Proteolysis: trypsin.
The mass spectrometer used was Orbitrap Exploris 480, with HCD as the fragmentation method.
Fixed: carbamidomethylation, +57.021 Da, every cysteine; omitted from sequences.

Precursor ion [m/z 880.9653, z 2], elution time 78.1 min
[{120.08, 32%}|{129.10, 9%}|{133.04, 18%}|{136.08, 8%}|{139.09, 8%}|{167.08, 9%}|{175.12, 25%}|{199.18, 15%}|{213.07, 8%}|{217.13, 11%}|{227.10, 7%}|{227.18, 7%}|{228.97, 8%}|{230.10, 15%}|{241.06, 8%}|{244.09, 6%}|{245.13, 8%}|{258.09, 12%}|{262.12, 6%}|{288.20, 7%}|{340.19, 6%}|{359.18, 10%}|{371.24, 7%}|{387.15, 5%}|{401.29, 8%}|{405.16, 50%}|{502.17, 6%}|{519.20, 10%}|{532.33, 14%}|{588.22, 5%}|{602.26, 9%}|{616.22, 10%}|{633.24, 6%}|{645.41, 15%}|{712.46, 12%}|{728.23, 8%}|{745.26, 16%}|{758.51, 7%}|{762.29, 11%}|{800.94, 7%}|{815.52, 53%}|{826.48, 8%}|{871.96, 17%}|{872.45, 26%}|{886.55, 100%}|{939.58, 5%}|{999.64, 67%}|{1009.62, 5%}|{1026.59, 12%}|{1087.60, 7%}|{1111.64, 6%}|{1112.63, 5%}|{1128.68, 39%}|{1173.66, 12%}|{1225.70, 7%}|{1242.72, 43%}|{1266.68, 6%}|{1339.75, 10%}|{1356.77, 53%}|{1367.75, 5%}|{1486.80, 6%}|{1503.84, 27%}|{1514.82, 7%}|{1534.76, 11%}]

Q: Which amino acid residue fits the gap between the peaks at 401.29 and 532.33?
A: Spacing 131.04 -> methionine (M), residue mass 131.04.

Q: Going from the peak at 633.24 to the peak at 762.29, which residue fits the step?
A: Between the peaks lies a gap of 129.05, matching glutamate (E), for which the residue mass is 129.04.

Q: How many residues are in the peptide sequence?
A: Residues: 15.

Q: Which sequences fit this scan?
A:
- CPFNNEIAGLIMLLR 99%

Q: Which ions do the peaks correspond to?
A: immonium F at 120.08, a1 at 133.04, y1 at 175.12, internal LI-CO at 199.18, internal PF-CO at 217.13, internal LI at 227.18, a2 at 230.10, internal NE at 244.09, internal PF at 245.13, b2 at 258.09, internal FN at 262.12, y2 at 288.20, b3-H2O at 387.15, y3 at 401.29, b3 at 405.16, b4-NH3 at 502.17, b4 at 519.20, y4 at 532.33, internal PFNNE at 602.26, b5-NH3 at 616.22, b5 at 633.24, y5 at 645.41, b6-NH3 at 745.26, b6 at 762.29, y14^2 at 800.94, y7 at 815.52, p-H2O^2 at 871.96, p-NH3^2 at 872.45, y8 at 886.55, y9 at 999.64, y10-NH3 at 1111.64, y10 at 1128.68, y11-NH3 at 1225.70, y11 at 1242.72, y12-NH3 at 1339.75, y12 at 1356.77, y13-NH3 at 1486.80, y13 at 1503.84